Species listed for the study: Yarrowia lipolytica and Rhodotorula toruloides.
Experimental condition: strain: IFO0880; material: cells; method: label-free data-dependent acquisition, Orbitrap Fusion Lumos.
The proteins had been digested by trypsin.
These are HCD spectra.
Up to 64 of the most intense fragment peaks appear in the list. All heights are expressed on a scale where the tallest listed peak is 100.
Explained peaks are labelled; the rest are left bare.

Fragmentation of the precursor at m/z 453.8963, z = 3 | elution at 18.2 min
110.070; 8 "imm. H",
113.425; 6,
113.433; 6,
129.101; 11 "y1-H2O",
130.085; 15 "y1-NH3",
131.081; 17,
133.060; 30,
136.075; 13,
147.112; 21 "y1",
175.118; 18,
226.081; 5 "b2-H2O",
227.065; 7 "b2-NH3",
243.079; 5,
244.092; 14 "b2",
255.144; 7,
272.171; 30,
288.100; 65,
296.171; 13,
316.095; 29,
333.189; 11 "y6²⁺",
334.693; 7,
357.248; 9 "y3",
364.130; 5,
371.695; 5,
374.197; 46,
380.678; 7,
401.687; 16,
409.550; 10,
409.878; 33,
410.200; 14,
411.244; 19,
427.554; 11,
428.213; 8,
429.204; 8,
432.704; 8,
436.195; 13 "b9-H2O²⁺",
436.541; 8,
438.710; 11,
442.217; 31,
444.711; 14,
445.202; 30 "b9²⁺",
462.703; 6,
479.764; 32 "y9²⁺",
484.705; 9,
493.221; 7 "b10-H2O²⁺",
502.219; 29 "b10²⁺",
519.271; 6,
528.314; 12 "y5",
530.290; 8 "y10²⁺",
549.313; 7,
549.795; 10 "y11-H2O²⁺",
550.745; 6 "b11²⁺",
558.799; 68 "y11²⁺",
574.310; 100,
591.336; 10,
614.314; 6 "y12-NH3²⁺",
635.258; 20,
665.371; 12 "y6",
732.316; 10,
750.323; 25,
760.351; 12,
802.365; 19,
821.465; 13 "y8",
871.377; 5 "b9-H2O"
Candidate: DQGTHGVHGNPLK [very high, 99%]
Formula: C57H90N20O19
Mass error: -1.5 ppm
Neutral mass: 1358.667 Da
Residues whose order the peaks leave open: D1-Q2, G6-V7